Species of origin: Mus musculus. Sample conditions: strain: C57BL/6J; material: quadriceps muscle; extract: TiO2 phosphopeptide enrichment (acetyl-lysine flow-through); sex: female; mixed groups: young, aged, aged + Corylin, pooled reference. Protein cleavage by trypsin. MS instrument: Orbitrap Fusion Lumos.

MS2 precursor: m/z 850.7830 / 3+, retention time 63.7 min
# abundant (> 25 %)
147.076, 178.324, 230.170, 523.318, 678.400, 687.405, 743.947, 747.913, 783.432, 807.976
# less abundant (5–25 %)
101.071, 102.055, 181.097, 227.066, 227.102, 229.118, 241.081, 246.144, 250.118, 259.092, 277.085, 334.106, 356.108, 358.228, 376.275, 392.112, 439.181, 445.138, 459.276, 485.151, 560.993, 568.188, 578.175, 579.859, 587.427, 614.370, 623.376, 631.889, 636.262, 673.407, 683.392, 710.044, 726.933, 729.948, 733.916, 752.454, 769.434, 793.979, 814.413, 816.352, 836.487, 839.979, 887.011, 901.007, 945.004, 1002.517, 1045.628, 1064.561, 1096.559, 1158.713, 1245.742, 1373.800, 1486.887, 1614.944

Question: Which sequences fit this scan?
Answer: [TMT6plex]-K[TMT6plex]LETDISQIQGEM[Oxidation]EDIVQ [near certain]

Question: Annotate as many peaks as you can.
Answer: 687.405: b8++ | 523.318: b5++ | 807.976: b10++ | 743.947: b9++ | 678.400: b8-H2O++ | 230.170: tag ion | 147.076: y1+ | 623.376: b7++ | 901.007: b12++ | 1045.628: b5+ | 1373.800: b8+ | 246.144: y2+ | 579.859: b6++ | 392.112: internal-M[Oxidation]ED | 836.487: b11++ | 277.085: internal-EM[Oxidation] | 614.370: b7-H2O++ | 1096.559: b15++ | 1158.713: b6+ | 1245.742: b7+ | 1486.887: b9+ | 102.055: imm(E) | 334.106: internal-GEM[Oxidation] | 587.427: b1+ | 229.118: y2-NH3+ | 1614.944: b10+ | 101.071: imm(Q)

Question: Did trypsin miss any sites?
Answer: Missed after K1; count 1.

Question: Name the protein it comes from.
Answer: Myosin-2 (Myh2, G3UW82), residues 1736 to 1753; the same sequence is also encoded elsewhere (other genes: 2).